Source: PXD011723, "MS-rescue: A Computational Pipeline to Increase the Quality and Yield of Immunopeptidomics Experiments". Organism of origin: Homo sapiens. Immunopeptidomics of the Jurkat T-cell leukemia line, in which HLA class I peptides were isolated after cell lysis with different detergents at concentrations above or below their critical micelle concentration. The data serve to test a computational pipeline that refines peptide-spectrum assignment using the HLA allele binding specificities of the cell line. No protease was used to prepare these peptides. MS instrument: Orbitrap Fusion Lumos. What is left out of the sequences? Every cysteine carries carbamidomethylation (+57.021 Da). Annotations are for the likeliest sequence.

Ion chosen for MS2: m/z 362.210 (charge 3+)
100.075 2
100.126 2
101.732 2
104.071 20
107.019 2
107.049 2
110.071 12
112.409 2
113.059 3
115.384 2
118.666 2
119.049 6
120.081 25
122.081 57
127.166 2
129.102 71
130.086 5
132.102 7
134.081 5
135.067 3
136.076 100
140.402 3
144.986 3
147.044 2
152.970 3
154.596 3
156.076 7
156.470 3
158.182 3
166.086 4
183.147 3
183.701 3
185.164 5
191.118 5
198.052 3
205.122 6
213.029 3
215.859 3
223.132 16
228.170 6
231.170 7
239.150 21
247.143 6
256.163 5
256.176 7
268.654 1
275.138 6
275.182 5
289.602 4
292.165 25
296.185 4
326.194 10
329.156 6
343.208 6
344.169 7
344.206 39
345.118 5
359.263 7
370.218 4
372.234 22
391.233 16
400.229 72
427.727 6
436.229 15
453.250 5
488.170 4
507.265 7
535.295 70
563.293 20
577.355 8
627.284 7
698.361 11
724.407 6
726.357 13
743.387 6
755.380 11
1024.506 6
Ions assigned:
- Y immonium, 136.076
- b4, 400.229
- a5, 535.295
- b2-NH3++, 120.081
- a4, 372.234
- b2-NH3, 239.150
- b5, 563.293
- int(YKV), 391.233
- b6, 726.357
- a6, 698.361
- b2, 256.176
- y1, 132.102
- y3, 359.263
- y2, 231.170
- b7++, 427.727
- b3, 343.208
Top hit: VRSGYYKVL, 99%
Cleavages seen: 7 of 8
Protein: Large ribosomal subunit protein uL15 (RPL27A, P46776)
Observed mass: 1083.608 Da
Residues whose order the peaks leave open: V1-R2